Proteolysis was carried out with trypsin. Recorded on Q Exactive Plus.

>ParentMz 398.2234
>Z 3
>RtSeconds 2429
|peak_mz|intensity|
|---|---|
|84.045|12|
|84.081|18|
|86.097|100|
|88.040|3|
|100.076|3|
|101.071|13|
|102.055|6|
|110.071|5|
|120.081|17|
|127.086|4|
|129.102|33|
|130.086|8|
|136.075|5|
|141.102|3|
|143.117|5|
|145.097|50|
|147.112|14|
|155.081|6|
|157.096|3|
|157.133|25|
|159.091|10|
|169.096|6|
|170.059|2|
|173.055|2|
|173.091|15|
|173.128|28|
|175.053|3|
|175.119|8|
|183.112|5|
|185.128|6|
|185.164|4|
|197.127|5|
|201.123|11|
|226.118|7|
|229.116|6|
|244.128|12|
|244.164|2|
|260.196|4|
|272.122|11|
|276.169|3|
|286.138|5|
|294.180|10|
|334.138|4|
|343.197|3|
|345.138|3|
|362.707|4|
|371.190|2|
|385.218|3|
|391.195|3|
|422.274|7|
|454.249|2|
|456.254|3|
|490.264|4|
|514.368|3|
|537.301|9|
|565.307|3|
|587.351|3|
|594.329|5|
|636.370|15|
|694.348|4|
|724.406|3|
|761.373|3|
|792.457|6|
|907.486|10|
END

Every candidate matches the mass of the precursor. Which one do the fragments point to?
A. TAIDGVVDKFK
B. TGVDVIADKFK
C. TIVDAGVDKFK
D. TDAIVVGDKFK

Which one? A, TAIDGVVDKFK.

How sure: high
Interpreted peaks: 147.112 (y(1)) | 294.180 (y(2)) | 422.274 (y(3)) | 537.301 (y(4)) | 636.370 (y(5)) | 792.457 (y(7)) | 907.486 (y(8)) | 454.249 (y(8)^2) | 173.091 (b(2)) | 129.102 (y(1)-H2O) | 130.086 (y(1)-NH3) | 276.169 (y(2)-H2O) | 155.081 (b(2)-H2O) | 145.097 (a(2)) | 157.096 (int GV) | 157.133 (int AI-CO) | 173.055 (int DG) | 185.128 (int AI) | 201.123 (int ID-CO) | 229.116 (int ID) | 244.128 (int DK) | 272.122 (int DGV) | 286.138 (int IDG) | 343.197 (int VDK) | 371.190 (int DGVV) | 391.195 (int DKF) | 490.264 (int VDKF) | 84.081 (immonium K-NH3) | 86.097 (immonium L/I) | 88.040 (immonium D) | 120.081 (immonium F)